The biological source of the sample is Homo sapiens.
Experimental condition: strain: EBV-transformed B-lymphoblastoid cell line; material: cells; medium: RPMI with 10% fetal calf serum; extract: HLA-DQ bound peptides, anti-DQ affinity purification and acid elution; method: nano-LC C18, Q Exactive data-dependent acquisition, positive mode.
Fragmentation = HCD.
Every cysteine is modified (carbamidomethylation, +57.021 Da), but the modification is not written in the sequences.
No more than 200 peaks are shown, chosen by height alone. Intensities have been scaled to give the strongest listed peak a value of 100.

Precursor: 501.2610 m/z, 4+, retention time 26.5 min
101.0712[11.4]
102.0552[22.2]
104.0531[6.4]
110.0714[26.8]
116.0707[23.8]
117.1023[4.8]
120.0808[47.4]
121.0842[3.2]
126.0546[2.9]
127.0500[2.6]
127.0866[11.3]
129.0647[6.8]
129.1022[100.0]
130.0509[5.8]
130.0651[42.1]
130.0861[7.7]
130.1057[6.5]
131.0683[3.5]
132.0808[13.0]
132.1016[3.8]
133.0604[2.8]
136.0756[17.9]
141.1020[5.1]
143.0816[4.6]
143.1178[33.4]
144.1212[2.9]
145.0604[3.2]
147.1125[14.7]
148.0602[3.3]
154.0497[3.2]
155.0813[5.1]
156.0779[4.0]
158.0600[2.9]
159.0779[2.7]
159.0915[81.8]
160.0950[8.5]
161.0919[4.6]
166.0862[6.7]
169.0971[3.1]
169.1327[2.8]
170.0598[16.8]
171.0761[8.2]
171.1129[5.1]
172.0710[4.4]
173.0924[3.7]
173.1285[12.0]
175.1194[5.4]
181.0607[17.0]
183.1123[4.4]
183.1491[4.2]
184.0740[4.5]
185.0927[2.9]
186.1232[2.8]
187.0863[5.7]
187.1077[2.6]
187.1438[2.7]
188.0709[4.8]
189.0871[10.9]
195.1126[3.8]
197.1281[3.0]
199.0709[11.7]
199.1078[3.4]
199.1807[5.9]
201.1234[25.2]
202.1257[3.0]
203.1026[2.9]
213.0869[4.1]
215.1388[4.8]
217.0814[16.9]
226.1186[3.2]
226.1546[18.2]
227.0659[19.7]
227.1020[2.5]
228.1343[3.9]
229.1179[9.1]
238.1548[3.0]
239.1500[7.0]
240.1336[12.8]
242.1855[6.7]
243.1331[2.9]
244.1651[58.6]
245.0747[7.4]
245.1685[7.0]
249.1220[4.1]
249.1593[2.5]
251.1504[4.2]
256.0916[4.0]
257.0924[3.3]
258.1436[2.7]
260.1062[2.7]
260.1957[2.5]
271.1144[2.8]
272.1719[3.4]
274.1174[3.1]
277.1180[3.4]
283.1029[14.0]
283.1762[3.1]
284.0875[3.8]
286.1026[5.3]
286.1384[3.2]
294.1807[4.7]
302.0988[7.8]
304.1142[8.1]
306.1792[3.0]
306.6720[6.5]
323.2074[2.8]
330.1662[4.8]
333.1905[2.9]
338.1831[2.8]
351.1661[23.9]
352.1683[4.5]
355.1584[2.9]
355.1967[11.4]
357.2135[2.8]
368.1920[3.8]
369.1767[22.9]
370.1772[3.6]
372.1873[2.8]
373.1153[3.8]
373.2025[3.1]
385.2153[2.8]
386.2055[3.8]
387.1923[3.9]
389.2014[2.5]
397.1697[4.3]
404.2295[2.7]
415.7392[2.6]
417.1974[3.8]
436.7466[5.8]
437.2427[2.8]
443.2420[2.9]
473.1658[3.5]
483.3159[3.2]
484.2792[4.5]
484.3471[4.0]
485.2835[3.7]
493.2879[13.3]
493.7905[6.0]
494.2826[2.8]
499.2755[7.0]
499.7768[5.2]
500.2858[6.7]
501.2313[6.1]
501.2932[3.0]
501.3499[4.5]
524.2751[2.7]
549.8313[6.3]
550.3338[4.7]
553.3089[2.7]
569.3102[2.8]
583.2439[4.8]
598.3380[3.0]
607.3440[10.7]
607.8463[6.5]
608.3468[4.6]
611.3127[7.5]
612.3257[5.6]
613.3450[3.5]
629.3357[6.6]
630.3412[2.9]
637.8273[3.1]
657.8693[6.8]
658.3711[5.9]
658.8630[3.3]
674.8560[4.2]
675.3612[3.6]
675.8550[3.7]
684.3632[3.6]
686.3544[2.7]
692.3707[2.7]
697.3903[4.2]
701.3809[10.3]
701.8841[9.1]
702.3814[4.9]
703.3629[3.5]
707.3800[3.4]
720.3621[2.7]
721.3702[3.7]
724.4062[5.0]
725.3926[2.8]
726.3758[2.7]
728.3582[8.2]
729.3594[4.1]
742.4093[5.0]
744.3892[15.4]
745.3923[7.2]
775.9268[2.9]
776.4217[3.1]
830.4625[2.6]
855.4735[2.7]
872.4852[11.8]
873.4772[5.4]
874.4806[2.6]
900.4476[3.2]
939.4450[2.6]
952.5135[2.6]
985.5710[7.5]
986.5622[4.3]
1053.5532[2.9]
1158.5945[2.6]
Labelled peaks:
147.1125	y1
244.1651	y2
187.1077	y3++
744.3892	y6
872.4852	y7
436.7466	y7++
985.5710	y8
493.2879	y8++
549.8313	y9++
607.3440	y10++
657.8693	y11++
701.3809	y12++
245.0747	b2
302.0988	b3
129.1022	y1-H2O
130.0861	y1-NH3
226.1546	y2-H2O
355.1967	y3-H2O
484.2792	y4-NH3
306.1792	y5-H2O++
306.6720	y5-NH3++
726.3758	y6-H2O
598.3380	y10-H2O++
692.3707	y12-H2O++
227.0659	b2-H2O
284.0875	b3-H2O
397.1697	b4-H2O
583.2439	b5-H2O
102.0552	a1
217.0814	a2
286.1026	internal STD-H2O
286.1384	internal DGI
304.1142	internal STD
330.1662	internal TDI
357.2135	internal LKD
368.1920	internal QKE-H2O
372.1873	internal KDQ
386.2055	internal QKE
417.1974	internal STDI
500.2858	internal KDQK
501.2313	internal DQKE
101.0712	imm Q
159.0915	imm W
160.0950	imm W isotope
245.1685	y2 isotope
493.7905	y8++ isotope
501.2932	internal KDQK isotope
550.3338	y9++ isotope
607.8463	y10++ isotope
608.3468	y10++ 2nd isotope
658.3711	y11++ isotope
701.8841	y12++ isotope
702.3814	y12++ 2nd isotope
745.3923	y6 isotope
Candidate peptides:
1. EDGIWSTDILKDQKEPK - confident, 99%
Modifications: none; Molecular formula: C88H140N22O31; Monoisotopic mass: 2001.0055 Da; Error: +4.7 ppm; Precursor neutral mass: 2001.015 Da; Order not fixed by the main ion series: E1-D2, I4-W5, D12-K14